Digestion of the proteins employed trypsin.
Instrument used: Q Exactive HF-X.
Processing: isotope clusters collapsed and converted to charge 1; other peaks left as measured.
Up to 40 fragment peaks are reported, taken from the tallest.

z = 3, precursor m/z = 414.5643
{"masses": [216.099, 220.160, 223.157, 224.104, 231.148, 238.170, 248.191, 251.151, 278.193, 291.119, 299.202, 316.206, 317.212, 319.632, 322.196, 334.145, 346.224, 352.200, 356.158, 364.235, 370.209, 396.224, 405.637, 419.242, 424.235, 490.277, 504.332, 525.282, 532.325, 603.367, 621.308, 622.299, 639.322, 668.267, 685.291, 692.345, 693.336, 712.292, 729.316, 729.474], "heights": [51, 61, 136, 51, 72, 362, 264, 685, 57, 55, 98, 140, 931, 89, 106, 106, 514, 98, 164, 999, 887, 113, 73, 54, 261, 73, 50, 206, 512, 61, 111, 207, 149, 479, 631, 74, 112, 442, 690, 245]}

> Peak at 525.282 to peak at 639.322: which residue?
The step is 114.040; asparagine (N) has residue mass 114.043 and matches it.

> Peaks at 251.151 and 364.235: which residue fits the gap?
With a residue mass of 113.084, leucine or isoleucine (L/I) matches the gap of 113.084.

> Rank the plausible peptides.
#1 HLIPAANTGESK(+4) - 99%

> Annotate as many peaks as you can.
238.170: y2; 424.235: y4; 525.282: y5; 639.322: y6; 251.151: b2; 364.235: b3; 231.148: b4++; 532.325: b5; 603.367: b6; 220.160: y2-H2O; 622.299: y6-NH3; 692.345: y7-H2O; 693.336: y7-NH3; 346.224: b3-H2O; 223.157: a2; 504.332: a5; 216.099: internal-NT

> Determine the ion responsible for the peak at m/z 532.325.
The signal at m/z 532.325 is annotated b5: the first 5 residues (HLIPA), charge 1+.

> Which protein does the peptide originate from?
14-3-3 protein epsilon (YWHAE, P62258), residues 107 to 118.

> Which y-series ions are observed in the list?
y2, y4, y5 and y6.

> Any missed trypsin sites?
Zero.